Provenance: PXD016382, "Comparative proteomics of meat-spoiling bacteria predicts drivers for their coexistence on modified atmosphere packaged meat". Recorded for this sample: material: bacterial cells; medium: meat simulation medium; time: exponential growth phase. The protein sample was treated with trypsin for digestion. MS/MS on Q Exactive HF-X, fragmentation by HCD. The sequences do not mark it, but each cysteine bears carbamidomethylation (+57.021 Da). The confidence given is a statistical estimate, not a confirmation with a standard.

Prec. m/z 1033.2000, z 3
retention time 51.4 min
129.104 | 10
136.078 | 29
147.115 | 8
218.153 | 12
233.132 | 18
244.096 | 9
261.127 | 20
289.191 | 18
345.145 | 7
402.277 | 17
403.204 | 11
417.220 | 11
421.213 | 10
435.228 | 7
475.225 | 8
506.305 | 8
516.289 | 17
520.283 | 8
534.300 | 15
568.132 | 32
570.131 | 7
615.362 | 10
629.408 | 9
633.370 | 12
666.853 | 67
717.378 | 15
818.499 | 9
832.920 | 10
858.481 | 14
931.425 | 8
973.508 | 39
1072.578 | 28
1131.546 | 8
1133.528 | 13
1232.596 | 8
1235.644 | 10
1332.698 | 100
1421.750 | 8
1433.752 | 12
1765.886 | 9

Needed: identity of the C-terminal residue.
Lysine, symbol K.

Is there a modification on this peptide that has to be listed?
The answer is no.

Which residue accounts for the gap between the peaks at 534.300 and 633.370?
The gap amounts to 99.070; the matching residue is valine (V) at residue mass 99.068.

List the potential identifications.
IGYTVVGKPVDYENETPYVDNDNILAAK, probability 99%

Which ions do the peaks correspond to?
- y12+, 1332.698
- y12++, 666.853
- y9+, 973.508
- immonium Y, 136.078
- y10+, 1072.578
- internal PY, 261.127
- y3+, 289.191
- internal PY-CO, 233.132
- b5-H2O+, 516.289
- y4+, 402.277
- y13++, 717.378
- b5+, 534.300
- y8+, 858.481
- b6+, 633.370
- y2+, 218.153
- y13+, 1433.752
- b4-H2O+, 417.220
- internal GYTV, 421.213
- y1-H2O+, 129.104
- b15++, 832.920
- y11+, 1235.644
- b6-H2O+, 615.362
- b16+, 1765.886
- internal EN, 244.096
- y6+, 629.408
- a5+, 506.305
- y20-H2O++, 1131.546
- b13+, 1421.750
- y1+, 147.115
- internal PVDY, 475.225
- b4+, 435.228
- internal NET, 345.145

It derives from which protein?
LacI family transcriptional regulator (BTBSAS_20211, A0A1D2KQB7, Brochothrix thermosphacta), residues 144 to 171.

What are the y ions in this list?
y1, y2, y3, y4, y6, y8, y9, y10, y11, y12 and y13.

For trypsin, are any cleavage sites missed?
It has none.

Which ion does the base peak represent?
m/z: 1332.698 | Ion: y12+ | Description: the last 12 residues (PYVDNDNILAAK), charge 1+